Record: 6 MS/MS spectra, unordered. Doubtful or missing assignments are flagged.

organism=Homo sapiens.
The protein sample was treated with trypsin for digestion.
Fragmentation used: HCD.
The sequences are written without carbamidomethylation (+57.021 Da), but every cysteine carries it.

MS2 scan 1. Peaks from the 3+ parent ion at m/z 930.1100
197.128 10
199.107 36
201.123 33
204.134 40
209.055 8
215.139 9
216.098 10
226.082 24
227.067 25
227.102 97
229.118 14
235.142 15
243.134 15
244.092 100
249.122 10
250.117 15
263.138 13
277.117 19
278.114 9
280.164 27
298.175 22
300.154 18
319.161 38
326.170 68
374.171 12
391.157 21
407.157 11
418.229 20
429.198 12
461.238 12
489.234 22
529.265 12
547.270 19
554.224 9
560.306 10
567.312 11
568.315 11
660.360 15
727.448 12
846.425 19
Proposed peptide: DQFPEVYVPTVFEN[Deamidated]YIADIEVDGK
Certainty: 85%
Interpreted peaks: b2 (244.09) | int. PEV (326.17) | y2 (204.13) | y3 (319.16) | int. VPT-H2O (280.16) | b2-NH3 (227.07) | b2-H2O (226.08) | int. VPT (298.18) | int. PEVY (489.23) | b3 (391.16) | y4 (418.23) | y8 (846.43) | y5 (547.27) | int. IAD (300.15) | y6 (660.36) | int. FPE (374.17) | int. ADIE (429.20) | y5-H2O (529.27) | int. YVPT (461.24) | a2 (216.10)

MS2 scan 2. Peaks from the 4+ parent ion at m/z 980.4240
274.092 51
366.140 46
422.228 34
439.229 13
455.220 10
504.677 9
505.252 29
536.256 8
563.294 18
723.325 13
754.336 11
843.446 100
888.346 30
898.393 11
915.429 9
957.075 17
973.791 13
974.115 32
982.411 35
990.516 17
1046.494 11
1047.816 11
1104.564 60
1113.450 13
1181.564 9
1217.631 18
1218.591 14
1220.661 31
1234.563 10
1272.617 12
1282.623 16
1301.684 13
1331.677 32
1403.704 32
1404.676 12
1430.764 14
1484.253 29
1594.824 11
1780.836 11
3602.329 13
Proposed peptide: CCSAGCATFCSLPN[Deamidated]DKEGSCPQVNINFPQLGLCR
Certainty: 55%
Could also be: CCSAGCATFCSLPNDKEGSCPQ[Deamidated]VNINFPQLGLCR 30%
The peaks do not settle the modification site.
Interpreted peaks under the best match: y7 (843.45) | y9 (1104.56) | y7^2 (422.23) | y11 (1331.68) | y4 (505.25) | y10 (1217.63) | y8 (990.52) | y12 (1430.76) | int. PQVN (439.23) | y22^2 (1272.62) | y24^3 (915.43)

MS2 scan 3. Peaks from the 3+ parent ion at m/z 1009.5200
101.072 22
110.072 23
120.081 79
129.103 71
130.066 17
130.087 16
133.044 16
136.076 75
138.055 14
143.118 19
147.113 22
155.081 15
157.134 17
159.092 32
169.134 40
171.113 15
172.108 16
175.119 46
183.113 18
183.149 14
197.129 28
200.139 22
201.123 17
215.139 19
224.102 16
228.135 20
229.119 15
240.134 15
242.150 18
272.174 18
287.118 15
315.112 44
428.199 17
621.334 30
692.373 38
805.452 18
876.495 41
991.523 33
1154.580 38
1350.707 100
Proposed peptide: WLKGQGVYLGM[Oxidation]PGCLPVYDALAGEFIR
Certainty: 90%
Interpreted peaks: y12 (1350.71) | imm. F (120.08) | imm. Y (136.08) | y1 (175.12) | int. PGC (315.11) | y8 (876.50) | int. PV-CO (169.13) | y10 (1154.58) | y6 (692.37) | y9 (991.52) | imm. W (159.09) | y5 (621.33) | int. PV (197.13) | imm. Q (101.07) | int. LG-CO (143.12) | y7 (805.45) | int. LAG (242.15) | a2 (272.17) | int. PGCL (428.20) | imm. C(cam) (133.04) | int. PG (155.08) | int. LG (171.11)

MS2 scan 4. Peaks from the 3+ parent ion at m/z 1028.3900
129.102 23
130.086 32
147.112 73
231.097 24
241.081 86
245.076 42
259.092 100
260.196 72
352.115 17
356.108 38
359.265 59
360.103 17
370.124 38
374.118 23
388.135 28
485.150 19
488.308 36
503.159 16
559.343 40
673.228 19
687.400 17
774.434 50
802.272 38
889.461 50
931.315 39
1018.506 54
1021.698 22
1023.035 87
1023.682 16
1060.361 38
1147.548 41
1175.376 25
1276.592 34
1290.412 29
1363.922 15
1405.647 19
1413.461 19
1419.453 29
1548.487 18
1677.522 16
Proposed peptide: [Acetyl]-EEDEEEEEDDEEEEEEEDSQAEVLK
Certainty: 99%
Interpreted peaks: int. EE (259.09) | int. EE-H2O (241.08) | y1 (147.11) | y2 (260.20) | y3 (359.27) | y9 (1018.51) | y7 (774.43) | y8 (889.46) | int. ED (245.08) | y10 (1147.55) | y5 (559.34) | int. EDE-H2O (356.11) | y4 (488.31) | y11 (1276.59) | y1-NH3 (130.09) | a3 (388.14) | int. EE-CO (231.10) | int. EDE (374.12) | y1-H2O (129.10) | y6 (687.40) | int. EDD (360.10) | int. EDEE (503.16)

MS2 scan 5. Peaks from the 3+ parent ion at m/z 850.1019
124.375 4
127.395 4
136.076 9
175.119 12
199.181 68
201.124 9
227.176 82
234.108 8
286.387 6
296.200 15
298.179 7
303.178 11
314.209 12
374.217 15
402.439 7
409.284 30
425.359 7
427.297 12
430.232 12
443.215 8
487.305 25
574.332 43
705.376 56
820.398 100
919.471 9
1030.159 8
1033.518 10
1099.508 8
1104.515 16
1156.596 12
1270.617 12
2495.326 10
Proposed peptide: LLISLSQGNRDESTNVDMSLAQR isolated at M+1
Certainty: 90%
Interpreted peaks: y7 (820.40) | b2 (227.18) | a2 (199.18) | y6 (705.38) | y5 (574.33) | b4-H2O (409.28) | y4 (487.31) | y20^2 (1104.52) | int. LIS-H2O (296.20) | y3 (374.22) | y1 (175.12) | int. LIS (314.21) | b4 (427.30) | y2 (303.18) | y9 (1033.52) | y8 (919.47) | int. IS (201.12)

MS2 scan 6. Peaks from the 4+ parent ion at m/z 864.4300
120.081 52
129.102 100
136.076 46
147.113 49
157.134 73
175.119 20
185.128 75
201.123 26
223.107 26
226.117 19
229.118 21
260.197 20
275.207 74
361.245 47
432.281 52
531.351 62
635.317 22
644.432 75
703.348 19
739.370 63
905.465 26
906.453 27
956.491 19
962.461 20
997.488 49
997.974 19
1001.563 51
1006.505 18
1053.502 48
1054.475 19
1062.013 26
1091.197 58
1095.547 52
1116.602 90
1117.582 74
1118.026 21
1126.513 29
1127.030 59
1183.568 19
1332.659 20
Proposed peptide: LASYLDKVQALEEANN[Deamidated]DLENKIQDWYDKK
Certainty: 30%
Could also be: LASYLDKVQALEEAN[Deamidated]NDLENKIQDWYDKK 30%; LASYLDKVQALEEANNDLEN[Deamidated]KIQDWYDKK 25%
The peaks do not settle the modification site.
Interpreted peaks under the best match: y1-H2O (129.10) | b2 (185.13) | y2 (275.21) | a2 (157.13) | y5 (739.37) | y18^2 (1127.03) | y8 (1095.55) | y1 (147.11) | y17-H2O^2 (1053.50) | imm. Y (136.08) | y18-H2O^2 (1118.03) | y15^2 (962.46) | y22^2 (1332.66) | y19^2 (1183.57) | y16^2 (997.97)